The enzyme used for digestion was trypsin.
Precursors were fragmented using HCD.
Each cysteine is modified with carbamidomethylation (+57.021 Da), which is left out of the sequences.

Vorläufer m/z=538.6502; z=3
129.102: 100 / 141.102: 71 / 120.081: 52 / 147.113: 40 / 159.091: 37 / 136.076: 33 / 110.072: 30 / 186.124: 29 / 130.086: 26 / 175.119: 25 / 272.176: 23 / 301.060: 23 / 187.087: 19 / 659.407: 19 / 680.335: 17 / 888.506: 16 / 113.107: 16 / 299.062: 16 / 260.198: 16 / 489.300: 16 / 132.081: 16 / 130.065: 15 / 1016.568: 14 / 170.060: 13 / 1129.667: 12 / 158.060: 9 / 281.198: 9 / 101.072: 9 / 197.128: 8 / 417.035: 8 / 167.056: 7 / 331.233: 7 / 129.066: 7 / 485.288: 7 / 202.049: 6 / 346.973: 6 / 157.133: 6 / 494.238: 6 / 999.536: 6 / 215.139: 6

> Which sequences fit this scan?
1) LWGKLQTQGLGTALK (0.98)

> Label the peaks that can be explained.
mz,ion
129.102,y1-H2O
147.113,y1
159.091,Imm-W
130.086,y1-NH3
272.176,a2
659.407,y7
888.506,y9
260.198,y2
489.300,y5
1016.568,y10
1129.667,y11
101.072,Imm-Q
331.233,y3
485.288,b4
999.536,y10-NH3

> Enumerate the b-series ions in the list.
b4.

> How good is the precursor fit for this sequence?
The deviation from the calculated m/z of 538.6506 is -0.8 ppm.

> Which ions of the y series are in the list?
y1, y2, y3, y5, y7, y9, y10 and y11.

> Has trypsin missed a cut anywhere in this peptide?
Yes: after K4 (1 in all).